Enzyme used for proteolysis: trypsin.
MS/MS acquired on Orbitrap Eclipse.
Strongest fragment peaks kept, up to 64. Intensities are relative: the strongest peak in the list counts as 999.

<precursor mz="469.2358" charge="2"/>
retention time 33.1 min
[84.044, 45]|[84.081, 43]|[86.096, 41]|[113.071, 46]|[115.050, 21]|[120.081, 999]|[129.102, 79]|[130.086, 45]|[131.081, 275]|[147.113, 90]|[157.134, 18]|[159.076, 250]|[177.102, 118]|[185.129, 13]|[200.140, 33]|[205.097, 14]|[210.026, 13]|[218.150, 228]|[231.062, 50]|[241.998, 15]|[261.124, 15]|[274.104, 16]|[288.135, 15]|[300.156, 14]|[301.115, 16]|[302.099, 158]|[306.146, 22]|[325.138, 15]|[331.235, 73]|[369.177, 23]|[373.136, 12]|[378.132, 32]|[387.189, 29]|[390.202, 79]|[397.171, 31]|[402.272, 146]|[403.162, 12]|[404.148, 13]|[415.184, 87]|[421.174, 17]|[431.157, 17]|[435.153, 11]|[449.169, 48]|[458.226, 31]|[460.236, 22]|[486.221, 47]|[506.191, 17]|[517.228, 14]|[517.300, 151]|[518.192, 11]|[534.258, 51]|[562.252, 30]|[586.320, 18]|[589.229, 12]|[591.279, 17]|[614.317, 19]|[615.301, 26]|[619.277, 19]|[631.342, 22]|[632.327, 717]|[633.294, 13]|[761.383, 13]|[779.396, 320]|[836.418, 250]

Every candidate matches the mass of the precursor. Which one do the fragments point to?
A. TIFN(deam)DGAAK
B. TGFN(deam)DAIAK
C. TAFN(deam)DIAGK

B, TGFN(deam)DAIAK. In terms of matched b and y ions, the counts are 3 for A, 12 for B and 2 for C.

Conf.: 0.99
Labelled peaks:
m/z 120.081: Imm-F
m/z 632.327: y6
m/z 779.396: y7
m/z 131.081: a2
m/z 836.418: y8
m/z 159.076: b2
m/z 218.150: y2
m/z 302.099: internal N(deam)DA
m/z 517.300: y5
m/z 402.272: y4
m/z 177.102: internal GF-CO
m/z 147.113: y1
m/z 415.184: internal N(deam)DAI
m/z 129.102: y1-H2O
m/z 390.202: y7²⁺
m/z 331.235: y3
m/z 231.062: internal N(deam)D
m/z 449.169: internal FN(deam)DA
m/z 130.086: y1-NH3
m/z 84.081: Imm-K-NH3
m/z 86.096: Imm-L/I
m/z 200.140: y2-H2O
m/z 378.132: internal FN(deam)D
m/z 615.301: y6-NH3
m/z 460.236: precursor-H2O²⁺
m/z 306.146: b3
m/z 614.317: y6-H2O
m/z 157.134: internal AI-CO
m/z 421.174: b4
m/z 288.135: b3-H2O
m/z 300.156: internal DAI
m/z 205.097: internal GF
m/z 761.383: y7-H2O
m/z 404.148: b4-NH3
m/z 185.129: internal AI
m/z 403.162: b4-H2O
m/z 589.229: b6-H2O
m/z 518.192: b5-H2O
m/z 435.153: internal GFN(deam)D